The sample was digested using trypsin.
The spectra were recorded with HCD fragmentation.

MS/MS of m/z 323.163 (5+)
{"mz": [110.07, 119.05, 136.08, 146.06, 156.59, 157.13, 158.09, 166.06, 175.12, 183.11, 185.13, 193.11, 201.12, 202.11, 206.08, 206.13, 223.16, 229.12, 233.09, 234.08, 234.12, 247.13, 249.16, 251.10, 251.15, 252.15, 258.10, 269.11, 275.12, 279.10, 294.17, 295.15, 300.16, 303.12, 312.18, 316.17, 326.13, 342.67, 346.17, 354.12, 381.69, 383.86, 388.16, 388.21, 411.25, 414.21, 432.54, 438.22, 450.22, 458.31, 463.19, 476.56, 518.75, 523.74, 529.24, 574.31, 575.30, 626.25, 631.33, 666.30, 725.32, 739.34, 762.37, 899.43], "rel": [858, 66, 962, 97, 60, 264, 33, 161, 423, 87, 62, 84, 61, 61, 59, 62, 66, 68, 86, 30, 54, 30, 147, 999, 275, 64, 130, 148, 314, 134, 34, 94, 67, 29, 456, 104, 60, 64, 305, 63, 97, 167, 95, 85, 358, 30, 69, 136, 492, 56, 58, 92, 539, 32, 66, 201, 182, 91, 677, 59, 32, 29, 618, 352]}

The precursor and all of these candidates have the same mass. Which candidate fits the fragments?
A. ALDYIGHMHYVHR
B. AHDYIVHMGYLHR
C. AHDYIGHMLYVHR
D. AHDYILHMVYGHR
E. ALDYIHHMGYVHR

Candidate E.

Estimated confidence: 99%
Interpreted peaks: 110.07 is immonium H, 136.08 is immonium Y, 156.59 is y2^2, 157.13 is a2, 158.09 is y1-17, 175.12 is y1, 185.13 is b2, 201.12 is int(LD-28), 206.13 is y3^2, 223.16 is int(IH-28), 229.12 is int(LD), 247.13 is int(HH-28), 251.10 is int(DY-28), 251.15 is int(IH), 269.11 is int(HM), 275.12 is int(HH), 279.10 is int(DY), 294.17 is y2-18, 295.15 is y2-17, 300.16 is b3, 312.18 is y2, 316.17 is y5^2, 326.13 is int(HMG), 346.17 is y8^3, 381.69 is y6^2, 383.86 is y9^3, 388.21 is int(IHH), 411.25 is y3, 414.21 is int(YIH), 438.22 is y10^3, 450.22 is y7^2, 463.19 is int(HHMG), 476.56 is y11^3, 518.75 is y8^2, 529.24 is int(DYIH), 574.31 is y4, 575.30 is y9^2, 631.33 is y5, 762.37 is y6, 899.43 is y7